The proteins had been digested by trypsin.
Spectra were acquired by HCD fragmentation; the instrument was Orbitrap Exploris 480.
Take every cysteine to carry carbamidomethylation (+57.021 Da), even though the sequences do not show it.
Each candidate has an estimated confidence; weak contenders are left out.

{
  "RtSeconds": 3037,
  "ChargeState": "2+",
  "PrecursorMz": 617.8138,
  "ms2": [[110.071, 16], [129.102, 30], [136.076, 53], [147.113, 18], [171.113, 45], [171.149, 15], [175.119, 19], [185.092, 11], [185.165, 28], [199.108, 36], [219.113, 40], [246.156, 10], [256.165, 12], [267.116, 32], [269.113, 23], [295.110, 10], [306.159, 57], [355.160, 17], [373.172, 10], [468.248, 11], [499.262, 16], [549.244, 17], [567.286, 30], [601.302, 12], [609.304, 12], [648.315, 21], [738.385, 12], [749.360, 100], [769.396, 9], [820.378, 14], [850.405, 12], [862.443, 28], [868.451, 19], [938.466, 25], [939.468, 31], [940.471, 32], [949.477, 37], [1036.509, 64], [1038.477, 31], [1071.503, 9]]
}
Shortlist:
* TPSSITVQDMR [90%]
Modifications: none | Molecular formula: C50H87N15O19S | Calculated monoisotopic mass: 1233.6023 Da | Matched intensity: 49% | Backbone bonds with an ion: 9 of 10 | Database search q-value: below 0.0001
Annotated peaks: 749.360 = y(6), 1036.509 = y(9), 306.159 = y(2), 171.113 = a(2), 949.477 = y(8), 199.108 = b(2), 567.286 = y(10)++, 862.443 = y(7), 648.315 = y(5), 175.119 = y(1), 549.244 = y(4), 355.160 = b(4)-H2O, 185.092 = int PS, 468.248 = b(5)-H2O, 373.172 = b(4)